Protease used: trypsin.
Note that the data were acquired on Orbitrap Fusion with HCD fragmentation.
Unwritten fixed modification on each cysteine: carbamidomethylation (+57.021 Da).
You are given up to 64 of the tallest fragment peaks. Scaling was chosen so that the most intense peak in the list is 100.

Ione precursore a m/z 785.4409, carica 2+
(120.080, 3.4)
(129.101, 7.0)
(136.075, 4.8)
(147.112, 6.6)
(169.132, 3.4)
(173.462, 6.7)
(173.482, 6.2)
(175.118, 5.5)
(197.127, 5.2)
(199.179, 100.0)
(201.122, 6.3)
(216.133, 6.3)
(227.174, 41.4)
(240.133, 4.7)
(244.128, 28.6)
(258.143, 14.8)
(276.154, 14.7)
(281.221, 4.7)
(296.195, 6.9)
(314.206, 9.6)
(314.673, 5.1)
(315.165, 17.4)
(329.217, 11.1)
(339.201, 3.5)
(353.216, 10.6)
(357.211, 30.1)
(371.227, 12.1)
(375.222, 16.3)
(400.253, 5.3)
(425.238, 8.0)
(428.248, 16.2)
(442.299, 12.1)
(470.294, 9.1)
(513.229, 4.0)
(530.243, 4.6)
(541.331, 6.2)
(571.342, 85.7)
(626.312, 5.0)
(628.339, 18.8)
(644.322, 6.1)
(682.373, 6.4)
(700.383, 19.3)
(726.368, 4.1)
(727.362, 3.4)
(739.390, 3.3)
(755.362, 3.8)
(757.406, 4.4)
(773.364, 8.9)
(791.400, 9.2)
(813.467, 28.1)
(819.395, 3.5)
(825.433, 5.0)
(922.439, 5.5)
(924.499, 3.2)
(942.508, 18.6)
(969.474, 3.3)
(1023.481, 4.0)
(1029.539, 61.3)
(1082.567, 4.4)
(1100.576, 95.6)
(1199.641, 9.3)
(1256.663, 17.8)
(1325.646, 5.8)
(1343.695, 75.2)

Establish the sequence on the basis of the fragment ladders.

In neutral form, the 2+ precursor at m/z 785.4409 has a mass of 1568.867 Da.

The y ions, taken from the C-terminus, build up from water plus a proton (19.018):
y1 147.112: +128.094 = K
y2 276.154: +129.042 = E
y3 375.222: +99.068 = V
y5 571.342: +196.120 = a gap that fits P + V (order open)
y6 700.383: +129.041 = E
y7 813.467: +113.084 = L/I
y8 942.508: +129.041 = E
y9 1029.539: +87.031 = S
y10 1100.576: +71.037 = A
y11 1199.641: +99.065 = V
y12 1256.663: +57.022 = G
y13 1343.695: +87.032 = S
MH+ minus the last y ion: 226.18 = a gap consistent with L/I + L/I

For the b series, read from the N-terminus and start from a proton (1.007):
b2 227.174: +226.167 = a gap consistent with L/I + L/I
b3 314.206: +87.032 = S
b4 371.227: +57.021 = G
b5 470.294: +99.067 = V
b6 541.331: +71.037 = A
b8 757.406: +216.075 = a gap that fits D + T, or E + S (order open)

Sequence with mass gaps: [226.167 Da]SGVASELE[196.120 Da]VEK. Any L could be I.

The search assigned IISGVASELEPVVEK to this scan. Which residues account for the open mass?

226.167: II, 226.168 by calculation
196.120: PV, 196.121 by calculation
The peptide's calculated mass is 1568.866 Da.

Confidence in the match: almost certain, 99%
Fragment annotation:
ion	m/z
y1	147.112
y2	276.154
y3	375.222
y5	571.342
y6	700.383
y7	813.467
y8	942.508
y9	1029.539
y10	1100.576
y11	1199.641
y12	1256.663
y13	1343.695
b2	227.174
b3	314.206
b4	371.227
b5	470.294
b6	541.331
b8	757.406
y1-H2O	129.101
y2-H2O	258.143
y3-H2O	357.211
y6-H2O	682.373
y8-H2O	924.499
y10-H2O	1082.567
b3-H2O	296.195
b4-H2O	353.216
b8-H2O	739.390
a2	199.179
a5	442.299
int(PV-CO)	169.132
int(PV)	197.127
int(IS)	201.122
int(SGVA)	315.165
int(EPVV)	425.238
Likely co-fragmented peptide: KDLYANNVLSGGTTMYPGIADR, charge 3, m/z 786.06; its peaks: y1 175.118, b2 244.128, y6 628.339, y7 791.400, b7 819.395, y8 922.439, y9 1023.481